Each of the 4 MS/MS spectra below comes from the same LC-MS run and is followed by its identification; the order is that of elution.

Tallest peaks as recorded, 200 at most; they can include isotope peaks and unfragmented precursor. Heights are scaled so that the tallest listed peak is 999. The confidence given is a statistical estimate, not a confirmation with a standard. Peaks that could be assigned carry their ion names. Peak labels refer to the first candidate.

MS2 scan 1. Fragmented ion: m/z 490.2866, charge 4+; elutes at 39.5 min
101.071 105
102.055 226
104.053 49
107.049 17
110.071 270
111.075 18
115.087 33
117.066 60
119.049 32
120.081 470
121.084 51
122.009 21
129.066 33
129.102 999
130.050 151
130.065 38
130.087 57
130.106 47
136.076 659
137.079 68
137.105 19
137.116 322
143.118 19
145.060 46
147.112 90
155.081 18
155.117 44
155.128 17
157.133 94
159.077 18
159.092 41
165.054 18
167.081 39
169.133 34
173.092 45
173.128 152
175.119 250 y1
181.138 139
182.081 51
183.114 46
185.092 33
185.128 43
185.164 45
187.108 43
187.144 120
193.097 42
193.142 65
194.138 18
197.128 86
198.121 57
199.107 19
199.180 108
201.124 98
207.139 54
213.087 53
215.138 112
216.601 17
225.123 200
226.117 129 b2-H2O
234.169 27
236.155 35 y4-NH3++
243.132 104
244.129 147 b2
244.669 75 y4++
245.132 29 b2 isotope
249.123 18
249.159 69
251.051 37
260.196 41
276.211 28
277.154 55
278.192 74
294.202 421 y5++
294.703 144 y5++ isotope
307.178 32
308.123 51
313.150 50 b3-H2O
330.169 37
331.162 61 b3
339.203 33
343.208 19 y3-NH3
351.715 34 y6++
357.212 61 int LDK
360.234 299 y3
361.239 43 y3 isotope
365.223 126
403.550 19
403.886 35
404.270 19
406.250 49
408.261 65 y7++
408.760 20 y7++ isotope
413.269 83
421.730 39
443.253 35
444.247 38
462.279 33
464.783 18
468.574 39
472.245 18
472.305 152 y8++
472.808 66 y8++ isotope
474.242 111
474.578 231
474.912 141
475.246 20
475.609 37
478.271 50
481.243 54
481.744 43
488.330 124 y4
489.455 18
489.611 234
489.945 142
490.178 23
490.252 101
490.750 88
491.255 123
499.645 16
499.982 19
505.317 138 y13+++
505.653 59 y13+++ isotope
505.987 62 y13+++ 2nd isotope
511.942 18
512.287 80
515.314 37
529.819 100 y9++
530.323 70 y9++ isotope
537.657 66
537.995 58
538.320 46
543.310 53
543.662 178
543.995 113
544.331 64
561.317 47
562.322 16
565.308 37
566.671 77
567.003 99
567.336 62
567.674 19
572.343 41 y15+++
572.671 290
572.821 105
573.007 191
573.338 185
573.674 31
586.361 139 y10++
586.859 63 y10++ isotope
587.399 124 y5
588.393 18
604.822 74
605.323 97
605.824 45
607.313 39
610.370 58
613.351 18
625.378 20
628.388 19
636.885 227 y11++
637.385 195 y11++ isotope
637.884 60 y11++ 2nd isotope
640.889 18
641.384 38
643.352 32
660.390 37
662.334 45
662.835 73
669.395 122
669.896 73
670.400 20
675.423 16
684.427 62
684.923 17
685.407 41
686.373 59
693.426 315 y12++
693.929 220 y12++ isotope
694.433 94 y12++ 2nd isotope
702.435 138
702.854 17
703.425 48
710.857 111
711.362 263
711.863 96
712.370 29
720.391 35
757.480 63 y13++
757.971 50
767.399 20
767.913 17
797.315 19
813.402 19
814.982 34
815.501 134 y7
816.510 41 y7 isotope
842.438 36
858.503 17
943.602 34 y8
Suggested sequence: [+43.0058]-SLSNKLTLDKLDVKGKR
P(correct): 0.90

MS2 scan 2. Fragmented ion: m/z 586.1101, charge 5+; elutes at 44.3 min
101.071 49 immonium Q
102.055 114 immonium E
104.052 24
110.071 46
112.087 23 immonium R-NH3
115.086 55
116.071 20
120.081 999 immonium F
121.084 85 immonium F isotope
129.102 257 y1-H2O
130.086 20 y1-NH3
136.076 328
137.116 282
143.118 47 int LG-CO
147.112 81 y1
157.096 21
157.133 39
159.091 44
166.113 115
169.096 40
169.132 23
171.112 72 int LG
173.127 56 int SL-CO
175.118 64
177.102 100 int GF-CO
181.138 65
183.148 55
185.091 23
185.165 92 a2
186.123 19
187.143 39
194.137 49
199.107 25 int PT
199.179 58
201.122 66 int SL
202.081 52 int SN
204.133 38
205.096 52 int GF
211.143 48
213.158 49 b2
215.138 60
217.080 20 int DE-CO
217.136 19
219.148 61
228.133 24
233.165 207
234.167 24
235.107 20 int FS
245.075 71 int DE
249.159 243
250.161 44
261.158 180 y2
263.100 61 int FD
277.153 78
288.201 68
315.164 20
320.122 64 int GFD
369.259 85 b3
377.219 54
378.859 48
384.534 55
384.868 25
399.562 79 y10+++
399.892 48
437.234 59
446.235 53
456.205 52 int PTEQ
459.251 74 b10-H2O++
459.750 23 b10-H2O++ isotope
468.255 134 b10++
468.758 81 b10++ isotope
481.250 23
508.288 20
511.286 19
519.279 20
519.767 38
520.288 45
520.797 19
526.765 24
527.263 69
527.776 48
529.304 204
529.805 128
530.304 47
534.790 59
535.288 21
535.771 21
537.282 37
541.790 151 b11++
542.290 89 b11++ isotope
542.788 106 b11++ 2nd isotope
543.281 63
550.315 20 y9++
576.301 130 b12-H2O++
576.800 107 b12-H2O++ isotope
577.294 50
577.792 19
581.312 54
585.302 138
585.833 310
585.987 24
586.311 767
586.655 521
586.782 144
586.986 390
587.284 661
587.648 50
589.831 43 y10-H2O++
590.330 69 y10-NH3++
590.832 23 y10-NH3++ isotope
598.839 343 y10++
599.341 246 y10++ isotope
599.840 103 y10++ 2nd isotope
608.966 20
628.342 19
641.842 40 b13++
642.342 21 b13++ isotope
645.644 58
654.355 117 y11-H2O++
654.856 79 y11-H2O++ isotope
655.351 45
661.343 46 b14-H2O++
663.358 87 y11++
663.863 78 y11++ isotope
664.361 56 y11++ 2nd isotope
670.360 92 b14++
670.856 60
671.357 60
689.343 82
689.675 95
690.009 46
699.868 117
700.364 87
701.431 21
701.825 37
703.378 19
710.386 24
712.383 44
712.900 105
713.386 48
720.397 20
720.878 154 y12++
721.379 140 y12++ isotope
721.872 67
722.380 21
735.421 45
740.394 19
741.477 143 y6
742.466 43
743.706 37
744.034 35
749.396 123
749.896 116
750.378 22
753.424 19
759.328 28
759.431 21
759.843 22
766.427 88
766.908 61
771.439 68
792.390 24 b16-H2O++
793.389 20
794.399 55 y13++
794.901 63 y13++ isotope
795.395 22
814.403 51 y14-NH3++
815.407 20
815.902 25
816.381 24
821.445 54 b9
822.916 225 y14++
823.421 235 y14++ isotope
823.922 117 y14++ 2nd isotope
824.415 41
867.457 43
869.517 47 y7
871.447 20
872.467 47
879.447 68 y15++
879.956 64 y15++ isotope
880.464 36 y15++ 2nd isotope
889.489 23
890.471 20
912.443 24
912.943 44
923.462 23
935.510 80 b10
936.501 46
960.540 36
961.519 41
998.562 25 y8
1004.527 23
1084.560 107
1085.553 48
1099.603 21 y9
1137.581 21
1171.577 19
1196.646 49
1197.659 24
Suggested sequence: VLRPPGGGSNFSLGFDEPTEQPVRKNK
P(correct): 0.99

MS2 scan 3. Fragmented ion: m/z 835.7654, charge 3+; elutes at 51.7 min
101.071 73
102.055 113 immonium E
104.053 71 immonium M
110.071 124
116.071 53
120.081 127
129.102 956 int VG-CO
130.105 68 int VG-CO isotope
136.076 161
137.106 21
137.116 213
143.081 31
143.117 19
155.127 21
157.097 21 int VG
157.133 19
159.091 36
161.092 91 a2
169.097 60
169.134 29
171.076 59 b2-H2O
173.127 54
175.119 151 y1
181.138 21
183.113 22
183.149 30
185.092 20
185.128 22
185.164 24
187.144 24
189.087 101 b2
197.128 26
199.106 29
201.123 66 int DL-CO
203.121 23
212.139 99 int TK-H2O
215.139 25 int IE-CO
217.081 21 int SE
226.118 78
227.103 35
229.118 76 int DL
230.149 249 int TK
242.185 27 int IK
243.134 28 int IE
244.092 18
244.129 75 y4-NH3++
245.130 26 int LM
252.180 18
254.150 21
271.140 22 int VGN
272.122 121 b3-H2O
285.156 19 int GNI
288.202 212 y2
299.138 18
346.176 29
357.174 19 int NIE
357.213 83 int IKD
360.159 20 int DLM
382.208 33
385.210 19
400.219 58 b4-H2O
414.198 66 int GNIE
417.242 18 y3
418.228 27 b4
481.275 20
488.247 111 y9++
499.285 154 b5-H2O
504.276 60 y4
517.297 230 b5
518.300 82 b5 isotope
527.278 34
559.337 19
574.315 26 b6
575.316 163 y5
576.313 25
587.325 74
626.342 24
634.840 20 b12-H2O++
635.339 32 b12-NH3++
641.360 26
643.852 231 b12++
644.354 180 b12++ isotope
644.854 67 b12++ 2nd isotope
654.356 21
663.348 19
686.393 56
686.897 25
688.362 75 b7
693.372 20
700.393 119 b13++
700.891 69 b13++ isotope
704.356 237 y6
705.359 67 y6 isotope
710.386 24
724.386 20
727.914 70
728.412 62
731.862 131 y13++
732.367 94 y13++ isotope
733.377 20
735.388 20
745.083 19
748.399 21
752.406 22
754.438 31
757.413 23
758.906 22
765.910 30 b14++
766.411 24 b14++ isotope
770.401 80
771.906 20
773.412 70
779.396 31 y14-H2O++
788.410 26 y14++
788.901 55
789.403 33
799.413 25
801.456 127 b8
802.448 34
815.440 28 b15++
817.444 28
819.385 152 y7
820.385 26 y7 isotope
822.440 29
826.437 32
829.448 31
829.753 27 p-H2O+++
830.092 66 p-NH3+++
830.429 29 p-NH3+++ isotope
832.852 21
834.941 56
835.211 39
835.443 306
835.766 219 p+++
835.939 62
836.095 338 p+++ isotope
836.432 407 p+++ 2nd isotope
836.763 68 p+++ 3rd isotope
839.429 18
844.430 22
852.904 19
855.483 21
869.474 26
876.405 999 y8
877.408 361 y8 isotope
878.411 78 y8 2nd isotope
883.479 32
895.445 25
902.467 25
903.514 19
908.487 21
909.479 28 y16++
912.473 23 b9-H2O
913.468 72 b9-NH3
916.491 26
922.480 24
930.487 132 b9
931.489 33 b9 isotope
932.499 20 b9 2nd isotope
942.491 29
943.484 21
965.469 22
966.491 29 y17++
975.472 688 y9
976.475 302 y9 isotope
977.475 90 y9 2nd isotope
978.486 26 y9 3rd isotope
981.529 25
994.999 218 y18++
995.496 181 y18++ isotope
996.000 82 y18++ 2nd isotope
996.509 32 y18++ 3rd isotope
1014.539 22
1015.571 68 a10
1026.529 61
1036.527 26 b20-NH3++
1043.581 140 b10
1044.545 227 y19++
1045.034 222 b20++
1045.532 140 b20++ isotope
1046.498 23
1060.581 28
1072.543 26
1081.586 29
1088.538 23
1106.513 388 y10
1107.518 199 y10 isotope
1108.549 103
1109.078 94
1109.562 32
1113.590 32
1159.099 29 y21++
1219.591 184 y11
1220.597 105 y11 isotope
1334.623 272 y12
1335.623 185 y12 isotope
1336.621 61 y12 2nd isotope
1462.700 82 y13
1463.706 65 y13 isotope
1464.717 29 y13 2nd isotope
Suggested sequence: STTKVGNIEIKDLMVGDEASELR
P(correct): 0.99

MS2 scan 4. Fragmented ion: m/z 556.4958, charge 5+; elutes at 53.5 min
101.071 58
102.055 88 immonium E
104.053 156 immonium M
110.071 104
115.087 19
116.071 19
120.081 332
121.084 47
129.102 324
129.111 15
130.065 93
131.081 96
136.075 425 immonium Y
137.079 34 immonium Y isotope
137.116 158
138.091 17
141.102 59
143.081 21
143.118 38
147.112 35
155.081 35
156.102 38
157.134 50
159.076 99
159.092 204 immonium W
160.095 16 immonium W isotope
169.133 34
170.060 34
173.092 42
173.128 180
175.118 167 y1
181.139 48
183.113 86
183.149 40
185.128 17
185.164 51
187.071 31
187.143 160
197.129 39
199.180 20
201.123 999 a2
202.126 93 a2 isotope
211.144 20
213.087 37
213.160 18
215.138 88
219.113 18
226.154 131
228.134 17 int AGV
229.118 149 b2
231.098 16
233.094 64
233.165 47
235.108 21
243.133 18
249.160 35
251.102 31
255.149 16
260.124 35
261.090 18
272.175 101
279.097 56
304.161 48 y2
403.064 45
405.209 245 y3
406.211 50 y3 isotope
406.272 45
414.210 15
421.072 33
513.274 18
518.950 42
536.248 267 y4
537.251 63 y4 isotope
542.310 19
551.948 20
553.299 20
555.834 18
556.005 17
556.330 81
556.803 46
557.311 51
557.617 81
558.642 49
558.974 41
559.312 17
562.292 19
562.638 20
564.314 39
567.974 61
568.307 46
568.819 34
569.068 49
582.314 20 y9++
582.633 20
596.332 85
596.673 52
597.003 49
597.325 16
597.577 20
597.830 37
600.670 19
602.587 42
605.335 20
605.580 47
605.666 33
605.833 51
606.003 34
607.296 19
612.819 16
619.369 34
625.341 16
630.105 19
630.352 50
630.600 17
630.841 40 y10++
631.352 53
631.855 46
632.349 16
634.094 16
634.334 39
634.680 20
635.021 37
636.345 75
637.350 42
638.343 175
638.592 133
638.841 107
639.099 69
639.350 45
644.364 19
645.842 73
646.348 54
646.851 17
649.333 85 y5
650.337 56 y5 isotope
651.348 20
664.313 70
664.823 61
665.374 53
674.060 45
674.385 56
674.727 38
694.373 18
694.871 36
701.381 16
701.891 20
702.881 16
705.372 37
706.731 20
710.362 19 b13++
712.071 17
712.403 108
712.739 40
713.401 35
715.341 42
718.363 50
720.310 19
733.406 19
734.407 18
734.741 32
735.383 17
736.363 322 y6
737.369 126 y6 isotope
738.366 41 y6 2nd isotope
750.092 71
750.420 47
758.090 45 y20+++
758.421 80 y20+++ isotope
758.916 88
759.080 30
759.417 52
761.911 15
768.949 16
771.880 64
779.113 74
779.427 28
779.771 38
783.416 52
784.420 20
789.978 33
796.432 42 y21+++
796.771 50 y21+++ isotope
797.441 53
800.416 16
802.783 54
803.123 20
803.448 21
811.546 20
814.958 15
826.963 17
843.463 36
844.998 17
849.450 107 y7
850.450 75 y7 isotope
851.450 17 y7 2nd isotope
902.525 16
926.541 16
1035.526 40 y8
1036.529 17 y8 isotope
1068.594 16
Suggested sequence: DLYDAGVKRKGTDVPKWISIMTER
P(correct): 0.99

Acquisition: Derived from Homo sapiens. Recorded for this sample: material: cell lysate; method: SILAC, Q Exactive; silac pair: MCF-10A vs MCF-7. The proteins were cleaved with trypsin. Fragmentation | HCD.